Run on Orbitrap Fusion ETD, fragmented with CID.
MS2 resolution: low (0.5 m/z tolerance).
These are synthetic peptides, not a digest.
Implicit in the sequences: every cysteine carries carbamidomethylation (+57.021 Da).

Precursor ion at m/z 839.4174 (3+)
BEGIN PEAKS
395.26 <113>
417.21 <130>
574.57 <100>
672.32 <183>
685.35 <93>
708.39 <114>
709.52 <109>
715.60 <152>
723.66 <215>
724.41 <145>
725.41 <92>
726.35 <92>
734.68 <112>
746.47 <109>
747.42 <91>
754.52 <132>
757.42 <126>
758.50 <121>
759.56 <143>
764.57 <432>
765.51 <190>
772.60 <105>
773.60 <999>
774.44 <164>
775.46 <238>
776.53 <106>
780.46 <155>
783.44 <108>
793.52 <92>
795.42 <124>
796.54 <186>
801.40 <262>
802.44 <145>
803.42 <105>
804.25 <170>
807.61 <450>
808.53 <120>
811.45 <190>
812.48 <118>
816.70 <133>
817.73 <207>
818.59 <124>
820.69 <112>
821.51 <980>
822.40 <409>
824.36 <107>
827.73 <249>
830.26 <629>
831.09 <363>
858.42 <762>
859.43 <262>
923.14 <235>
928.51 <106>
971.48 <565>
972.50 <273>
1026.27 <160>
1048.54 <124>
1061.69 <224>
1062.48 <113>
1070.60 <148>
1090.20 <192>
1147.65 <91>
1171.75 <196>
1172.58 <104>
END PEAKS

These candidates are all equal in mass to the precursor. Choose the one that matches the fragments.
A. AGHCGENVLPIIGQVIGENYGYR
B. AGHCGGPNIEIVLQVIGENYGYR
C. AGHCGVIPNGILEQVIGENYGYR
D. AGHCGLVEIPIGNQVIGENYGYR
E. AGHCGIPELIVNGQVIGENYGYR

It's E: AGHCGIPELIVNGQVIGENYGYR.

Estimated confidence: 0.99
Fragment ions:
- b_15^2, 773.60
- y_7, 858.42
- b_16^2, 830.26
- y_8, 971.48
- b_15-H2O^2, 764.57
- y_8 M+1, 972.50
- y_7 M+1, 859.43
- y_6, 801.40
- b_18^2, 923.14
- b_20^2, 1061.69
- b_22^2, 1171.75
- b_21^2, 1090.20
- y_5, 672.32
- y_9, 1070.60
- y_6 M+1, 802.44
- b_10, 1048.54
- y_3, 395.26
- b_11^2, 574.57
- y_12^2, 685.35
- b_11, 1147.65